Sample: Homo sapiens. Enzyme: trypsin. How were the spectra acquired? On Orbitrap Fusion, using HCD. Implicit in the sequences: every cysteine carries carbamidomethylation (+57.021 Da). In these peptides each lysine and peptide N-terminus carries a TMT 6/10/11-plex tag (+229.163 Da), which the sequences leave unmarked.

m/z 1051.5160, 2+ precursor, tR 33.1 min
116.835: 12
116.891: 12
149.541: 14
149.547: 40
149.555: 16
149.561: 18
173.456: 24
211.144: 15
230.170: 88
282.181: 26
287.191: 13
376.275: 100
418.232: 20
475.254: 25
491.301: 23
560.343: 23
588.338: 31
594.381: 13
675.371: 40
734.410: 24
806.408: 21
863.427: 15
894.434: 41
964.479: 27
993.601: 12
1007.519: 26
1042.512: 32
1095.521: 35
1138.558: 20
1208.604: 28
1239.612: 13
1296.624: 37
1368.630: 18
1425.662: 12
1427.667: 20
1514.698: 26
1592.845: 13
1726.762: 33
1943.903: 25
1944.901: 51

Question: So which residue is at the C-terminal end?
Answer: K, lysine.

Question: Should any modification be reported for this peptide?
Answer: No reportable modification.

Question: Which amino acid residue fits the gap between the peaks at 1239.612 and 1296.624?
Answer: The difference is 57.012, which corresponds to glycine (G), residue mass 57.021.

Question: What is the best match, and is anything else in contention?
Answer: GMGLSMGTMICGWDK (confident)

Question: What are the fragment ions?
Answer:
  376.275 y1+
  491.301 y2+
  734.410 y4+
  894.434 y5+
  1007.519 y6+
  1138.558 y7+
  1239.612 y8+
  1296.624 y9+
  1427.667 y10+
  1514.698 y11+
  287.191 b1+
  418.232 b2+
  475.254 b3+
  588.338 b4+
  675.371 b5+
  806.408 b6+
  863.427 b7+
  964.479 b8+
  1095.521 b9+
  1208.604 b10+
  1368.630 b11+
  1425.662 b12+
  1726.762 b14+
  560.343 a4+
  1042.512 prec-H2O++
  230.170 tag ion

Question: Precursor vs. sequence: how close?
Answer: Since the calculated m/z is 1051.5190, the error works out to -2.9 ppm.

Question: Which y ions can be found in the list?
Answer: y1, y2, y4, y5, y6, y7, y8, y9, y10 and y11.

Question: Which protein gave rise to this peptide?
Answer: Proteasome subunit beta type-5 (PSMB5, P28074), residues 151 to 165.

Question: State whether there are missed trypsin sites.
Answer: Zero.